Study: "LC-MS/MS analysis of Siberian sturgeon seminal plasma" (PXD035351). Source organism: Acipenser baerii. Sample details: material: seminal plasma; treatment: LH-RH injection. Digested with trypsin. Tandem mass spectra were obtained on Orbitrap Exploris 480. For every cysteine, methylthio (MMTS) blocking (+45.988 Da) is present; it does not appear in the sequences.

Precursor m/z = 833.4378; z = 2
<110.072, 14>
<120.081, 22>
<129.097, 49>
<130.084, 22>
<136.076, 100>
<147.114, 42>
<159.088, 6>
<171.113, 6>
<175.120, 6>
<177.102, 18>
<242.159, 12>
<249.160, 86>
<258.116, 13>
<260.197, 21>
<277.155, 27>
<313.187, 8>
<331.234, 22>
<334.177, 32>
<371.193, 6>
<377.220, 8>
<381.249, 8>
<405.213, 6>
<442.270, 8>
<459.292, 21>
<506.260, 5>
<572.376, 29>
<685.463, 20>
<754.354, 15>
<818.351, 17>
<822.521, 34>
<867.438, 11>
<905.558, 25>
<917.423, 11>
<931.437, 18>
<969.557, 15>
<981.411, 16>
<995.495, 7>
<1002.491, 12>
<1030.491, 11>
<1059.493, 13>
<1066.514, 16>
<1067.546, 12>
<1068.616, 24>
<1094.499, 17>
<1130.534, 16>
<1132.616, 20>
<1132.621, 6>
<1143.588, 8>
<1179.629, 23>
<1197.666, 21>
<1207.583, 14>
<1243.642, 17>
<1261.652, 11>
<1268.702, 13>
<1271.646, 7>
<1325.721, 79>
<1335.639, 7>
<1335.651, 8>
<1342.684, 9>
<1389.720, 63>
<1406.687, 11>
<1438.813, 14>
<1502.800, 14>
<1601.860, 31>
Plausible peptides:
- YLGAEYM(+15.99)HIIQALK, 99%
Modified residues: oxidation on M7
Mass error: +0.9 ppm
Matched intensity: 72%
Bonds covered: 13 of 13
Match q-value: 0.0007
Observed mass: 1664.861 Da
Order taken from the database: none
Identified fragments: immonium H at 110.072, y1-NH3 at 130.084, immonium Y at 136.076, y1 at 147.114, internal-LG at 171.113, a2 at 249.160, y2 at 260.197, b2 at 277.155, internal-IQA at 313.187, y3 at 331.234, b3 at 334.177, internal-LGAE at 371.193, a4 at 377.220, b4 at 405.213, y4-NH3 at 442.270, y4 at 459.292, y5 at 572.376, y6 at 685.463, y7 at 822.521, y8-CH4SO at 905.558, y8 at 969.557, b8 at 981.411, y9-CH4SO at 1068.616, b9 at 1094.499, y9 at 1132.616, b10-CH4SO at 1143.588, y10-CH4SO at 1197.666, b10 at 1207.583, y10-H2O at 1243.642, y10 at 1261.652, y11-CH4SO at 1268.702, b11-CH4SO at 1271.646, y12-CH4SO at 1325.721, b11 at 1335.639, b12-CH4SO at 1342.684, y12 at 1389.720, b12 at 1406.687, y13-CH4SO at 1438.813, y13 at 1502.800